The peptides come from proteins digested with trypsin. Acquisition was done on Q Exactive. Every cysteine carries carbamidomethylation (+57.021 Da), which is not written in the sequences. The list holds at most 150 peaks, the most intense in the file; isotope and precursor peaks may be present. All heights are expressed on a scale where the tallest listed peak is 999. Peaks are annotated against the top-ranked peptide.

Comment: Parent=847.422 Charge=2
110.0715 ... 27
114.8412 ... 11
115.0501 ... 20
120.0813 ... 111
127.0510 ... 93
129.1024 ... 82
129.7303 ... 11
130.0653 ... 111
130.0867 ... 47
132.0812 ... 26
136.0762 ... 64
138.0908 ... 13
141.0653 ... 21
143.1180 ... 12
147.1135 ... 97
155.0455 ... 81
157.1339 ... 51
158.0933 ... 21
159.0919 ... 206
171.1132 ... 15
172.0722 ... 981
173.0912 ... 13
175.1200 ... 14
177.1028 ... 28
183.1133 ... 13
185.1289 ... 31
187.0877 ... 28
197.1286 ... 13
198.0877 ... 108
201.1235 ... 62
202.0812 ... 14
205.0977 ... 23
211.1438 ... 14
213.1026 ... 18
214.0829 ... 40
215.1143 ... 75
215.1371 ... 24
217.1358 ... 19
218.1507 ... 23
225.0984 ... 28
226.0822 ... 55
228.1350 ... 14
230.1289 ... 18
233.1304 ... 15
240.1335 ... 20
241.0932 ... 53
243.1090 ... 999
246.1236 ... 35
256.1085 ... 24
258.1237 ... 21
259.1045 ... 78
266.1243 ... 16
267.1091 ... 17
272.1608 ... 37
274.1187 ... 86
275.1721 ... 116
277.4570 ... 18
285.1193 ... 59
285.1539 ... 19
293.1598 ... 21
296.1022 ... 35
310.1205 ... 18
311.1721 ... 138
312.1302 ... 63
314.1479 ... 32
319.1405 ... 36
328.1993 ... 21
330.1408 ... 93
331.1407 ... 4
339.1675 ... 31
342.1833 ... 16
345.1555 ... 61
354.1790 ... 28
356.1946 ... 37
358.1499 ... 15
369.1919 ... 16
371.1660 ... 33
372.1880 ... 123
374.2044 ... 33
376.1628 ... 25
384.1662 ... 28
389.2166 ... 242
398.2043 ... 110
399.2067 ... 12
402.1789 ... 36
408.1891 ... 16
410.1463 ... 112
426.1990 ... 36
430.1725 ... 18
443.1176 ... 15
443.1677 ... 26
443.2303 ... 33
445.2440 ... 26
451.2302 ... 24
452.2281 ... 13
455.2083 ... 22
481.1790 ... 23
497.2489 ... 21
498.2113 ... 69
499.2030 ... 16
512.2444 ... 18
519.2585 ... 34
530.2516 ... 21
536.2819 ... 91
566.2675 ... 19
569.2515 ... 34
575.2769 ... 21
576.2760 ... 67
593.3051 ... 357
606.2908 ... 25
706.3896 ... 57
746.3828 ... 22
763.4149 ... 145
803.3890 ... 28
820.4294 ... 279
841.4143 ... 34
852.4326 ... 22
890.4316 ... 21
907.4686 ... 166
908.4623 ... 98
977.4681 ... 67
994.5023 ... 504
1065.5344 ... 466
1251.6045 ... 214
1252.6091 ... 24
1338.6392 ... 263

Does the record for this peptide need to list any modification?
Nope.

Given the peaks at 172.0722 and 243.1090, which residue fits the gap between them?
The difference is 71.0368, which corresponds to alanine (A), residue mass 71.0371.

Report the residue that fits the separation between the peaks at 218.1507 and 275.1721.
Gap of 57.0214 observed, consistent with residue mass 57.0215 for glycine (G).

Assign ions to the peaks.
115.0501	internal-GG
120.0813	imm. F
129.1024	y1-H2O
130.0867	y1-NH3
143.1180	internal-GL-CO
147.1135	y1
155.0455	b2-NH3
157.1339	internal-AL-CO
159.0919	imm. W
171.1132	internal-GL
172.0722	b2
177.1028	internal-GF-CO
185.1289	internal-AL
201.1235	y2-NH3
202.0812	internal-SGG
205.0977	internal-GF
215.1143	a3
218.1507	y2
225.0984	b3-H2O
226.0822	b3-NH3
228.1350	internal-GGL
230.1289	internal-WA-CO
243.1090	b3
246.1236	internal-SW-CO
256.1085	internal-SW-H2O
258.1237	internal-WA
272.1608	internal-ALS
274.1187	internal-SW
275.1721	y3
319.1405	internal-GFN
328.1993	a4
339.1675	b4-NH3
345.1555	internal-SWA
356.1946	b4
372.1880	y4-NH3
376.1628	internal-GFNG
389.2166	y4
426.1990	b5-NH3
443.2303	b5
519.2585	y5-NH3
536.2819	y5
576.2760	y6-NH3
593.3051	y6
706.3896	y7
746.3828	y8-NH3
763.4149	y8
820.4294	y9
890.4316	y10-NH3
907.4686	y10
977.4681	y11-NH3
994.5023	y11
1065.5344	y12
1251.6045	y13
1252.6091	y13 13C
1338.6392	y14

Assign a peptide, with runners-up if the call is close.
GNALSWASSGGLGFNGAK [99%]